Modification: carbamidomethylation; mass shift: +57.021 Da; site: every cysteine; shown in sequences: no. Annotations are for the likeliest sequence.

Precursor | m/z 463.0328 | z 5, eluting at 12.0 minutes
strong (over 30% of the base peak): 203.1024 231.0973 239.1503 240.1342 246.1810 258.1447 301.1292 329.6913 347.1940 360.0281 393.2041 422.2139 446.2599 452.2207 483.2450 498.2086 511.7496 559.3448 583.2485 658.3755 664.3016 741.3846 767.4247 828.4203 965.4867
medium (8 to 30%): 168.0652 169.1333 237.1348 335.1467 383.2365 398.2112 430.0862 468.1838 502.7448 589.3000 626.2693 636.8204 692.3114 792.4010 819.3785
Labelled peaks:
a2	203.1024
y7	828.4203
y8^2	483.2450
int. PVHSDQ	664.3016
y8	965.4867
b2	231.0973
b9^2	511.7496
y2	246.1810
y6	741.3846
y11-17^2	636.8204
int. HSDQ	468.1838
y3	383.2365
b9-18^2	502.7448
Possible identities: {"TEQKPVHSDQPVHSEQTHVK": "90%"}
PTMs: none; Elemental formula: C98H155N31O34; Calculated monoisotopic mass: 2310.1353 Da; Error: -3.3 ppm; Protein's organism: Mytilus edulis; Measured neutral mass: 2310.128 Da; Order taken from the database: T1-E2, Q3-D9, Q10-V12, E15-T17, V19-K20

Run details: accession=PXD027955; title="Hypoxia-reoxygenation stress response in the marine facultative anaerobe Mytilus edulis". The sample originates from Mytilus edulis. Peptides were generated by digestion with trypsin. Spectrometer: Q Exactive.